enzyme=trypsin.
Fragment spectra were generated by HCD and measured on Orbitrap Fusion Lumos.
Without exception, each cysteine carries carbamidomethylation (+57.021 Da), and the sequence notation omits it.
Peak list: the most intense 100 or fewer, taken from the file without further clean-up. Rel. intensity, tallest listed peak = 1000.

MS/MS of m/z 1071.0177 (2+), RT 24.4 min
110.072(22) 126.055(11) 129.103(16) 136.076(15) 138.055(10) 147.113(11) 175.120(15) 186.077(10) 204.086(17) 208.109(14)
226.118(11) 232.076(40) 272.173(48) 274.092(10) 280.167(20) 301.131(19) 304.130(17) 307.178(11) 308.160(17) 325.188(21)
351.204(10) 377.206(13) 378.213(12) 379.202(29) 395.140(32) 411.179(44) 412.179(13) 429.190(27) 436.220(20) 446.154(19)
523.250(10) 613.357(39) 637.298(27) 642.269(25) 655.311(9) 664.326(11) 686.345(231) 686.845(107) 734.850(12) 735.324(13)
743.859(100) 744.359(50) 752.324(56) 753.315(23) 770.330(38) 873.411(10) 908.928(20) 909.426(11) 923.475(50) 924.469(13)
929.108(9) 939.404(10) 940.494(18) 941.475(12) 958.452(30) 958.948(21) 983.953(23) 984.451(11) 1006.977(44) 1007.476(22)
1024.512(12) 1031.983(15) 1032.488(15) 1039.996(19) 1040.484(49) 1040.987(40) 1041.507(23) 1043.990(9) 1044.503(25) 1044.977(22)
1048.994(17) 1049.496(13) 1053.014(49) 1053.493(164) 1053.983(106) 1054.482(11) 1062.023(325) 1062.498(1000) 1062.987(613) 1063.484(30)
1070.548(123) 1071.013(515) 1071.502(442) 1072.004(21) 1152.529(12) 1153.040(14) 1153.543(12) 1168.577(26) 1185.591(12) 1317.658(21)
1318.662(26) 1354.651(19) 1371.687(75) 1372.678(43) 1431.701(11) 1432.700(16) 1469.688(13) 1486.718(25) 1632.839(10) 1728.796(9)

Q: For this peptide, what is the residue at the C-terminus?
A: The residue is arginine (R).

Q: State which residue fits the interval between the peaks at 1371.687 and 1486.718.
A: That is a gap of 115.031, so it matches aspartate (D) (residue mass 115.027).

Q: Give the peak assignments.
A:
y1 175.120
y2 272.173
y5 613.357
y8 940.494
y11 1185.591
y12 1371.687
y12++ 686.345
y13 1486.718
y13++ 743.859
y16++ 873.411
y17++ 908.928
y18++ 958.452
y19++ 1006.977
b2 226.118
b3 325.188
b7 655.311
b8 770.330
b19++ 983.953
y8-NH3 923.475
y9-NH3 1024.512
y11-NH3 1168.577
y12-NH3 1354.651
y13-NH3 1469.688
y13-H2O++ 734.850
b2-H2O 208.109
b3-H2O 307.178
b3-NH3 308.160
b4-NH3 379.202
b5-NH3 436.220
b6-NH3 523.250
b7-H2O 637.298
b8-H2O 752.324
b8-NH3 753.315
p-NH3++ 1062.498
p++ 1071.013
y12++ isotope 686.845
y13++ isotope 744.359
y17++ isotope 909.426
y18++ isotope 958.948
b19++ isotope 984.451
y19++ isotope 1007.476
y12 isotope 1372.678

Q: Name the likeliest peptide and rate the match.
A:
* QPVAGSDDWGSTPTEQGRPR [90%]

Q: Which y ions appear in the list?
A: y1, y2, y5, y8, y11, y12, y13, y16, y17, y18 and y19.